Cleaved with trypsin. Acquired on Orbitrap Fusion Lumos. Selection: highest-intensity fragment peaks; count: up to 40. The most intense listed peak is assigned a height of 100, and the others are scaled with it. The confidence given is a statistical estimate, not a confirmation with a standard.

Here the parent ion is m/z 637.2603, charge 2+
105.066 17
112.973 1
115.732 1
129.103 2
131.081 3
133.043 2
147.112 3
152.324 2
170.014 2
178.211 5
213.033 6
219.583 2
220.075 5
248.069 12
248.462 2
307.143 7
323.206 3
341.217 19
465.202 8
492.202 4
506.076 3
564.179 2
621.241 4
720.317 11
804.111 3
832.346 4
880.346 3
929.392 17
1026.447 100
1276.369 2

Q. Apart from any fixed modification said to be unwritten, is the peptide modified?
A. Modified: yes (carbamidomethylation on C2, carbamidomethylation on C5 and carbamidomethylation on C9).

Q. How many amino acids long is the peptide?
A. Its length is 10 residues.

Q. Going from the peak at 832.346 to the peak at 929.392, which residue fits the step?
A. The interval measures 97.046 and matches proline (P), residue mass 97.053.

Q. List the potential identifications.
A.
* SC(cam)PPC(cam)HEVC(cam)K, probability 0.99

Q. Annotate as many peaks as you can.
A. 129.103 y1-H2O, 133.043 C(cam) immonium, 147.112 y1, 220.075 a2, 248.069 b2, 307.143 y2, 465.202 y7++, 492.202 int(PPC(cam)H), 621.241 int(PPC(cam)HE), 832.346 y6, 929.392 y7, 1026.447 y8

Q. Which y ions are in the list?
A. y1, y2, y6, y7 and y8.

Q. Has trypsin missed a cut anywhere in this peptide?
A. Missed cleavages: none.

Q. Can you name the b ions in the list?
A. b2.

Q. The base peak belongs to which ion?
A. The identity of the m/z 1026.447 peak is y8: the last 8 residues (PPCHEVCK), charge 1+.